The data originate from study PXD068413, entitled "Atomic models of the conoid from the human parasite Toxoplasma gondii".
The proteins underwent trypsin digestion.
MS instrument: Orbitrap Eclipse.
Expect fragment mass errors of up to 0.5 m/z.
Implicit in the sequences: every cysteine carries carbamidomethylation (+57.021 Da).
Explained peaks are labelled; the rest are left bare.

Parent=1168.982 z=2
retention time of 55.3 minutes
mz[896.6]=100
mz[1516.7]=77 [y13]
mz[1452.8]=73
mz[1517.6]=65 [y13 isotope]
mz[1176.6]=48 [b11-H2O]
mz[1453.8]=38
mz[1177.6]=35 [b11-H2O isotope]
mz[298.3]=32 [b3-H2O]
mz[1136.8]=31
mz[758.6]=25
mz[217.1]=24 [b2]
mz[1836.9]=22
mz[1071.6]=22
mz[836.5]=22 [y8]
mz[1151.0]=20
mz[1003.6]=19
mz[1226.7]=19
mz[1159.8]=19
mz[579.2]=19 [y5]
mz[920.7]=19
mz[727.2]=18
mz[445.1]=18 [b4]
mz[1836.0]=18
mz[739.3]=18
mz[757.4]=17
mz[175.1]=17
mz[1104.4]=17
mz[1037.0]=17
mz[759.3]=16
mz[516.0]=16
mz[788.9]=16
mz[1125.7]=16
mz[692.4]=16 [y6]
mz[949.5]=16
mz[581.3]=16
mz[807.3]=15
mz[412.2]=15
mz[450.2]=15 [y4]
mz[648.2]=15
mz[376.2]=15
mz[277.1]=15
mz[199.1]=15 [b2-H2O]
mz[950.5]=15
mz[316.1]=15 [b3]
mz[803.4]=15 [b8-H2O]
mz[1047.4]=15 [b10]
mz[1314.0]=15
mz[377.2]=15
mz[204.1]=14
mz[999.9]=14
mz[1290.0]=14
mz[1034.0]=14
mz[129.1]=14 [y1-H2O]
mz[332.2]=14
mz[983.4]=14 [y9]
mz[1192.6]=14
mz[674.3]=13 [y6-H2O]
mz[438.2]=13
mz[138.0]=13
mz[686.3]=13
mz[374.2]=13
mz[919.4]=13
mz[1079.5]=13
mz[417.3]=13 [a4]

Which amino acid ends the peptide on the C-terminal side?
K (lysine).

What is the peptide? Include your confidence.
- DTVEM[+15.9949]TGAPEFCM[+15.9949]GSIESSEK | 99%

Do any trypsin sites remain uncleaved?
Zero missed sites.